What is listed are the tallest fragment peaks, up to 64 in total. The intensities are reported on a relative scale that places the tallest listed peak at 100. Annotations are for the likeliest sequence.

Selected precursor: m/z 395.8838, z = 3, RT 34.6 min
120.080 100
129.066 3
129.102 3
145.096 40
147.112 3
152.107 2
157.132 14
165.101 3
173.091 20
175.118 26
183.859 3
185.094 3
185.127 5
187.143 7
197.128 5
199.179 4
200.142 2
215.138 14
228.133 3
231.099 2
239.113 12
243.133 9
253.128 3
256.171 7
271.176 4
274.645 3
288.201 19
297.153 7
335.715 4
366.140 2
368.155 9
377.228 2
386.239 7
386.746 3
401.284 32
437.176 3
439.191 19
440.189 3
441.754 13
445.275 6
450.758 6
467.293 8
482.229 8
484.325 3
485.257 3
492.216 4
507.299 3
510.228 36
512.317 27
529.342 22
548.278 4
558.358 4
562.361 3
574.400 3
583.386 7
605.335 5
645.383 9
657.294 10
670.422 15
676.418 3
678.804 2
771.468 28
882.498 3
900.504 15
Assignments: [(175.118, "y1"), (288.201, "y2"), (401.284, "y3"), (529.342, "y4"), (676.418, "y5"), (239.113, "b2"), (368.155, "b3"), (439.191, "b4"), (510.228, "b5"), (657.294, "b6"), (271.176, "y2-17"), (512.317, "y4-17"), (492.216, "b5-18"), (120.080, "imm. F")]
ID: THEAAFQLLR (confidence 99%)
Mods: none; Calculated mass: 1184.6302 Da; Intensity explained: 49%; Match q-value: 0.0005; From protein: Uncharacterized protein (CELE_F14H3.4, O45366); Position in protein: 107-116; Taxon: Caenorhabditis elegans

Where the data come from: The sample was sourced from Caenorhabditis elegans. Recorded for this sample: material: embryos; treatment: heat stress (26 °C); extract: GFP-Trap immunoprecipitation. The digest was prepared with trypsin. Instrument used: Orbitrap Exploris 480. Fragmentation used: HCD.